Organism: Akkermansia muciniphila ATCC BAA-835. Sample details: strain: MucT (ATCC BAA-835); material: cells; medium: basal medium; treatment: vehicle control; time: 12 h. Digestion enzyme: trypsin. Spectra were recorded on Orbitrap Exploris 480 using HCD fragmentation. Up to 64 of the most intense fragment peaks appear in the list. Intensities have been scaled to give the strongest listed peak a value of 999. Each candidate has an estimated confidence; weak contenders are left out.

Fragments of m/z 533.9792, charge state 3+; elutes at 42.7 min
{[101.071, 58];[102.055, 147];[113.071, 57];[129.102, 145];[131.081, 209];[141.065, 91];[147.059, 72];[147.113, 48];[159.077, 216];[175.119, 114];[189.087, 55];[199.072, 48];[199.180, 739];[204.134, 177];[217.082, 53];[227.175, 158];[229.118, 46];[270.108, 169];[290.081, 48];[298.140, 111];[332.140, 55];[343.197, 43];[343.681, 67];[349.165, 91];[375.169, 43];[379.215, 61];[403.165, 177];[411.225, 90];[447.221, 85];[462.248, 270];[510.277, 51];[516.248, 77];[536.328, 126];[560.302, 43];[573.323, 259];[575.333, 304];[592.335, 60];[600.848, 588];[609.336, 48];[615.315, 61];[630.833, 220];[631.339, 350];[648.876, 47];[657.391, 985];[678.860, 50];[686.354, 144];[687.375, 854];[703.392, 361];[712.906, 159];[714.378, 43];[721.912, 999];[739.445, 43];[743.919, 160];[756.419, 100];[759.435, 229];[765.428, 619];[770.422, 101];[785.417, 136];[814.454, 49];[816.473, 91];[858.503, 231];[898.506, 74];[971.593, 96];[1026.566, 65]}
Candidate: LILDC(pam)IVKAINEGK, fairly confident
Chemical formula: C71H126N18O21S
Calculated monoisotopic mass: 1598.9066 Da
Precursor error: +5.7 ppm
Matched intensity: 37%
Backbone bonds with an ion: 12 of 13
Protein: Small ribosomal subunit protein uS2 (rpsB, B2UPX6)
Species: Akkermansia muciniphila
Precursor neutral mass: 1598.916 Da
Peak assignments:
ion	m/z
Imm-E	102.055
y1-H2O	129.102
y1	147.113
a2	199.180
y2	204.134
b2	227.175
int. LDC(pam)	403.165
y4	447.221
int. ILDC(pam)	516.248
y5	560.302
y10^2	573.323
y11^2	630.833
y6	631.339
y12-NH3^2	678.860
y12^2	687.375
y13^2	743.919
y7	759.435
y8	858.503
y9	971.593